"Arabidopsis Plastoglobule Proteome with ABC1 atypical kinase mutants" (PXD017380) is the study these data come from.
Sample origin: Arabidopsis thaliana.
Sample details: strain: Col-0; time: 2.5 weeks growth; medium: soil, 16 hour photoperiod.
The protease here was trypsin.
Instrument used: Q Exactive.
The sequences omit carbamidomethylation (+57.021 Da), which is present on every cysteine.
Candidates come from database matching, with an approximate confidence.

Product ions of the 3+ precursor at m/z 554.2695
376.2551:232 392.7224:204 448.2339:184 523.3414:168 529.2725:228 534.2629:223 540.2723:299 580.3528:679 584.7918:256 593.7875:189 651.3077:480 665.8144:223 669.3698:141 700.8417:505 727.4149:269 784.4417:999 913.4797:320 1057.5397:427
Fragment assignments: y3 +TKK = 376.2551 | y5 +GF = 580.3528 | y6 +F = 727.4149 | y7 +G = 784.4417 | y7²⁺ = 392.7224 | y8 +E = 913.4797 | y10 +GS = 1057.5397 | y10²⁺ = 529.2725 | y11²⁺ +E = 593.7875 | y12²⁺ +D = 651.3077 | y13²⁺ +V = 700.8417 | y8-H2O²⁺ = 448.2339 | y11-H2O²⁺ = 584.7918 | b5-CH4SO = 540.2723
Call: M(+15.99)IVDEGSEGFGFTKK (confident, 99%)
Modified residues: oxidation on M1; Elemental formula: C73H113N17O25S; Monoisotopic mass: 1659.7814 Da; Error: +3.2 ppm; Bonds covered: 9 of 14; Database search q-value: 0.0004; Neutral mass: 1659.787 Da; Residues whose order the peaks leave open: M1-I2, G6-S7, G11-F12, T13-K15